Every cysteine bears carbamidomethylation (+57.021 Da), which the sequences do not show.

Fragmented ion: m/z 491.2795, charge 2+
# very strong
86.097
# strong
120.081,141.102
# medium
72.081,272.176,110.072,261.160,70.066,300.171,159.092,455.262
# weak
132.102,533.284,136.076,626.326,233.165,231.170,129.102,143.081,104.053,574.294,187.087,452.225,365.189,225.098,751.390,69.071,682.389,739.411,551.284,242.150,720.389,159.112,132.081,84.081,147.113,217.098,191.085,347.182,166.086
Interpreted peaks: {"y1 +L": 132.102, "y2 +V": 231.170, "y4 +HS": 455.262, "y6 +NI": 682.389, "b2 +IW": 300.171, "b6": 751.390, "a2": 272.176, "internal-HS": 225.098, "internal-NIHS": 452.225, "imm(V)": 72.081, "imm(L/I)": 86.097, "imm(H)": 110.072, "imm(W)": 159.092}
Sequence: IWNIHSVL
Probability: 35%
Competing matches: another sequence or form (65%)

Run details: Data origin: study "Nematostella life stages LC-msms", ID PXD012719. The sample was sourced from Nematostella vectensis. Enzyme used for proteolysis: trypsin. Run on Q Exactive. Fragments with a clear isotope pattern were recalculated as singly charged ions.